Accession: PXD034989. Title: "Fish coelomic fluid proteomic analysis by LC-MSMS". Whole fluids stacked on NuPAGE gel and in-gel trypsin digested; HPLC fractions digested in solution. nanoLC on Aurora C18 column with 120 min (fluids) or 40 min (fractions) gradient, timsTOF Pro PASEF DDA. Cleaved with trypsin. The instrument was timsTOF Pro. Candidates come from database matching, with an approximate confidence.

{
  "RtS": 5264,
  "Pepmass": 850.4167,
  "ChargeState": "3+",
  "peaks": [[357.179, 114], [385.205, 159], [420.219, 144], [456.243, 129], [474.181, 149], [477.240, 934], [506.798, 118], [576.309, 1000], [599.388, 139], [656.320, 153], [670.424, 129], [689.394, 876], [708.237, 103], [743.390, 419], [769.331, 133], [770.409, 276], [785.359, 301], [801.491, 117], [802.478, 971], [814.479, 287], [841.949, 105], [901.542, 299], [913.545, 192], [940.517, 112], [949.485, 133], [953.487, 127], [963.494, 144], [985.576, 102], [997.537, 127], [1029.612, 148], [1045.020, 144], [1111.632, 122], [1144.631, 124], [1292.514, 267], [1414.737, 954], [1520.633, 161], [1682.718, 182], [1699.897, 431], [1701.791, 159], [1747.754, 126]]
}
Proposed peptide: EALAAAEM[+15.9949]NMDEIDQVILVGGSTR
How sure: toss-up
Close rivals: EALAAAEMNM[+15.9949]DEIDQVILVGGSTR [toss-up]
Precursor neutral mass: 2548.228 Da
Peaks accounted for under the best match:
420.219,y4
477.240,y5
576.309,y6
689.394,y7
802.478,y8
901.542,y9
1029.612,y10
1144.631,y11
385.205,b4
456.243,b5
656.320,b7
1292.514,b12
1520.633,b14
1747.754,b16
506.798,y10-NH3++
785.359,b8-H2O
357.179,internal-IDQ